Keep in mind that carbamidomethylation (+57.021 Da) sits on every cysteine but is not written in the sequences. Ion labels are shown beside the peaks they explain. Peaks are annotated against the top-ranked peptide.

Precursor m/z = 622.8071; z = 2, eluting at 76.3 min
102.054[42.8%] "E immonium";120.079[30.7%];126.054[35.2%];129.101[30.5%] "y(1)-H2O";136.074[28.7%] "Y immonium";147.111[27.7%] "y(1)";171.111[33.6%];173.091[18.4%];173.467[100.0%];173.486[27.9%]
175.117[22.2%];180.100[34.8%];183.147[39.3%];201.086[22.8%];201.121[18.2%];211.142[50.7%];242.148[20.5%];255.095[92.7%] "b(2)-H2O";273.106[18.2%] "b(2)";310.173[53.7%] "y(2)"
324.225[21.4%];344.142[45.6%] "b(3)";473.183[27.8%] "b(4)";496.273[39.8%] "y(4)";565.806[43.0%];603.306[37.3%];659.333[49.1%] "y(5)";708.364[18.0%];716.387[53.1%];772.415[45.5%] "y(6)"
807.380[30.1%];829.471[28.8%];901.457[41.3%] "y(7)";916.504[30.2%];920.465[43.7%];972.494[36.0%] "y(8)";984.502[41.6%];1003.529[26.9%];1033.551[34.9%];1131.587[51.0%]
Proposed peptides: {"[Acetyl]-TEAELYSVYK": 0.99}
Chemical formula: C57H85N11O20; Calculated mass: 1243.5972 Da; Error: +1.9 ppm; Intensity explained: 39%; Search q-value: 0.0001
Further peaks fit a co-eluting peptide: IGASSLLADIER [z=2] - b(2) 171.111, y(1) 175.117, b(3) 242.148, y(5) 603.306, y(6) 716.387, y(7) 829.471, y(8) 916.504, y(9) 1003.529, y(11) 1131.587

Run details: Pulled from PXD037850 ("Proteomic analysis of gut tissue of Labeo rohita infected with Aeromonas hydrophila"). The sample under study is from Labeo rohita. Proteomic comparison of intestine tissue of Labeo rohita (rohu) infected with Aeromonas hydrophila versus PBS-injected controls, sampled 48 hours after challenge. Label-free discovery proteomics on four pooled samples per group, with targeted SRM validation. Sample conditions: material: intestine tissue; treatment: vehicle (PBS injection); time: 48 hours post infection. Digestion protease: trypsin. The instrument in this experiment was Orbitrap Fusion; ions were fragmented by HCD.